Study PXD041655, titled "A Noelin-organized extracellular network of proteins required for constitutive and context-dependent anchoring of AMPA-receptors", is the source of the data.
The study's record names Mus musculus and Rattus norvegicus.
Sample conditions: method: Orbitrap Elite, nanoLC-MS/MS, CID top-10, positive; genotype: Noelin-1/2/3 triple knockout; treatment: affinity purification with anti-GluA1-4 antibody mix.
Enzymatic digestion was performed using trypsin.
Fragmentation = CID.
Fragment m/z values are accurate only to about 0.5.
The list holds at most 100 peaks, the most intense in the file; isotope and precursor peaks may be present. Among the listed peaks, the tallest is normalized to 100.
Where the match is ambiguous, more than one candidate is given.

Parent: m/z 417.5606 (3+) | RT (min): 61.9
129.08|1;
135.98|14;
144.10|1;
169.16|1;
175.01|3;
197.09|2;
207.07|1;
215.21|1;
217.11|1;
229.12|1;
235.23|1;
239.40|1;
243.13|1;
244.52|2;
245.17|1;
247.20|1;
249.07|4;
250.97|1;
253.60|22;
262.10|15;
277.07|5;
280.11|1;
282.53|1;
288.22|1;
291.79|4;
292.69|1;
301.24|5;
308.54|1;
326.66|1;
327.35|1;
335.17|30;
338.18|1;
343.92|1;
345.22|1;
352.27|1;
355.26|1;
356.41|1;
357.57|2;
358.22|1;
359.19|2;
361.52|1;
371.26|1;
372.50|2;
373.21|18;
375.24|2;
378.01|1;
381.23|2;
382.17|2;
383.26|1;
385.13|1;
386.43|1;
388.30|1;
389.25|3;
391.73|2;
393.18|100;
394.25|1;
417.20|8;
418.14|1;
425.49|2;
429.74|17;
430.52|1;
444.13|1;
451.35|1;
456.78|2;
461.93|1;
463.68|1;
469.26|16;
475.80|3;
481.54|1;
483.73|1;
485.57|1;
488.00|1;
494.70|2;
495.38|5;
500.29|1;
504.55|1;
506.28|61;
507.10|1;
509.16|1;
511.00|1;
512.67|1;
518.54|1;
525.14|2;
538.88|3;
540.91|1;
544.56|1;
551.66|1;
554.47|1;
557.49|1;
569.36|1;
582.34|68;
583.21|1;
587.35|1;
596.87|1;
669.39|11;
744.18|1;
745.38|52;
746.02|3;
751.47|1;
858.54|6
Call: HLFALYIMSR
Match confidence: 0.99
Mods: none; Elemental formula: C59H91N15O13S; Monoisotopic mass: 1249.6641 Da; Explained intensity: 81%; Cleavages seen: 6 of 9; Order not shown by the fragments: H1-A4
Fragment ions: imm(Y) = 135.98; y1+ = 175.01; y4++ = 253.60; y2+ = 262.10; b5++ = 291.79; y5++ = 335.17; b6++ = 373.21; y3-H2O+ = 375.24; y3+ = 393.18; y3+ 13C = 394.25; b7++ = 429.74; b4+ = 469.26; b8++ = 495.38; y4+ = 506.28; y4+ 13C = 507.10; b9++ = 538.88; b5+ = 582.34; b5+ 13C = 583.21; y5+ = 669.39; b6+ = 745.38; b7+ = 858.54